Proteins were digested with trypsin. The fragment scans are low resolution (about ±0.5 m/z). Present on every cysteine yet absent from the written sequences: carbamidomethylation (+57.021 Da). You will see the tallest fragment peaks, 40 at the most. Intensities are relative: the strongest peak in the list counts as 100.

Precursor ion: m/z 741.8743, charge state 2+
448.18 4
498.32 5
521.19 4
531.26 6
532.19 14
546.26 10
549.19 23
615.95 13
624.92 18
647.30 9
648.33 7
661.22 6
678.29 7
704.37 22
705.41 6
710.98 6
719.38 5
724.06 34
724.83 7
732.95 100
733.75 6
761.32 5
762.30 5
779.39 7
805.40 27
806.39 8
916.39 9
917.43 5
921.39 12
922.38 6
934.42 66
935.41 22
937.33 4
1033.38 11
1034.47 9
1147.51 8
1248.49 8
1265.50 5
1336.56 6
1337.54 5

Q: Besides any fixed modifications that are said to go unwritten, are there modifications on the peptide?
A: None to report.

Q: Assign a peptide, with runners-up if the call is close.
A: AYTNVETGTSQLAK
Posterior probability: 99%

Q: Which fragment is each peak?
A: 521.19 [a5], 531.26 [b5-H2O], 532.19 [b5-NH3], 546.26 [y5], 549.19 [b5], 615.95 [y12-H2O++], 624.92 [y12++], 647.30 [y6], 661.22 [b6-NH3], 678.29 [b6], 704.37 [y7], 705.41 [y7 isotope], 732.95 [precursor-H2O++], 761.32 [b7-H2O], 762.30 [b7-NH3], 779.39 [b7], 805.40 [y8], 806.39 [y8 isotope], 916.39 [y9-H2O], 934.42 [y9], 935.41 [y9 isotope], 937.33 [b9], 1033.38 [y10], 1147.51 [y11], 1265.50 [b12], 1336.56 [b13], 1337.54 [b13 isotope]

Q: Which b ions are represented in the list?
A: b5, b6, b7, b9, b12 and b13.